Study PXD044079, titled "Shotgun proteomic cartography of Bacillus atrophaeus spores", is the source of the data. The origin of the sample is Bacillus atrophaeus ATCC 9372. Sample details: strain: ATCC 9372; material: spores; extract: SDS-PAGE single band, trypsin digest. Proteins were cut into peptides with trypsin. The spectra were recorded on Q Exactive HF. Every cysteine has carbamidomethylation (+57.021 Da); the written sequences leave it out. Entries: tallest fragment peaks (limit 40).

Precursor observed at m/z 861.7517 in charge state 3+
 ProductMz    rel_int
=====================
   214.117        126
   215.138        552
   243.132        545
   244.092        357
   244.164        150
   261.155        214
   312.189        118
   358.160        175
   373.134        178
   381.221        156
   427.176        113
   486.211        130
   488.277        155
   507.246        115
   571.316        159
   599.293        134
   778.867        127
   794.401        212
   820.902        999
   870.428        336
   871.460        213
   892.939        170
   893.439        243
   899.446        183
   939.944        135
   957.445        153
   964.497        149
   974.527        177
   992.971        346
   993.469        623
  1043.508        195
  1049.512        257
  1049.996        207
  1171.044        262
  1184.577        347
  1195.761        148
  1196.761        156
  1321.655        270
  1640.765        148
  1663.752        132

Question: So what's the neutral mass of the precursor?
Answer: The value is 2582.233 Da, the product of (m/z − 1.00728) and 3.

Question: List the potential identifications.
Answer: IEDQLAETAQYHGIN[+0.9840]TFYNLNK [95%]

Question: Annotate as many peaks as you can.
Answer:
y2 261.155
y4 488.277
y7 899.446
y10 1184.577
y11 1321.655
y15 2+ 892.939
y16 2+ 957.445
y17 2+ 992.971
y18 2+ 1049.512
y20 2+ 1171.044
b2 243.132
b3 358.160
b4 486.211
b5 599.293
a2 215.138
int(DQ) 244.092
int(EDQ) 373.134
y15 2+ 13C 893.439
y17 2+ 13C 993.469